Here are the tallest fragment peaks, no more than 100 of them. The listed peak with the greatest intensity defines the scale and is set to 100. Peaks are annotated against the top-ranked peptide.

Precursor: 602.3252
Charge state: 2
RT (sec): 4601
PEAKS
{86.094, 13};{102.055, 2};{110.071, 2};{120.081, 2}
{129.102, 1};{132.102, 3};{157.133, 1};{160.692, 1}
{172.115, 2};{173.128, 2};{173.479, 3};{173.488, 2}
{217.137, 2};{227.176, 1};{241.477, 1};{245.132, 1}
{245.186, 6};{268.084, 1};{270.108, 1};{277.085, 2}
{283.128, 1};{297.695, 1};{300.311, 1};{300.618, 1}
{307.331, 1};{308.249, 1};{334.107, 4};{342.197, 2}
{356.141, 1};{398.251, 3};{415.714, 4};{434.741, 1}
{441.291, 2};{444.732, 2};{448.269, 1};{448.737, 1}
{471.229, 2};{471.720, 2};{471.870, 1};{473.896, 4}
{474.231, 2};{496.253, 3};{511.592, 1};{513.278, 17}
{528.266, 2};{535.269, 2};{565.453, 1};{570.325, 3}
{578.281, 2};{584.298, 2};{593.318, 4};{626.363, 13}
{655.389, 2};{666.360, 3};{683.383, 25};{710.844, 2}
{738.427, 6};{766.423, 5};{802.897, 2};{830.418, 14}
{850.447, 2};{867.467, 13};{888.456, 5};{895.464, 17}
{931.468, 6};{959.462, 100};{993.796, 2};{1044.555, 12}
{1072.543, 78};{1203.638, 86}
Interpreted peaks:
y1: 132.10
y2: 245.19
y5: 578.28
b3: 398.25
b4: 513.28
b5: 626.36
b6: 683.38
b6^2+: 342.20
b7: 830.42
b7^2+: 415.71
b8: 959.46
b9: 1072.54
y2-H2O: 227.18
b4-NH3: 496.25
b6-NH3: 666.36
b7-CH4SO: 766.42
b8-CH4SO: 895.46
b8-H2O^2+: 471.23
b8-NH3^2+: 471.72
b9-NH3^2+: 528.27
a6: 655.39
a8: 931.47
a9: 1044.56
precursor-CH4SO^2+: 570.33
precursor-H2O^2+: 593.32
precursor: 1203.64
int. M[+15.9949]E: 277.09
int. GM[+15.9949]E: 334.11
immonium L/I: 86.09
immonium E: 102.06
Peptide: RLQDLGM[+15.9949]ELL
Posterior probability: 0.99
Modifications: oxidation on M7
Formula: C51H90N14O17S
Intensity explained: 84%
Bond coverage: 7 of 9
From protein: E3 ubiquitin-protein ligase TRIM37 (TRIM37, O94972)
Protein's organism: Homo sapiens

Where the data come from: The sample is from Homo sapiens. Sample details: run type: fraction series; strain: SK-N-MC expressing HLA-A*02:01; material: cells; health: Ewing sarcoma; treatment: untreated; extract: HLA class I peptides (bb7.2 immunoprecipitation); fraction: 3. These are peptides measured without any protease digest. Instrument | Orbitrap Fusion.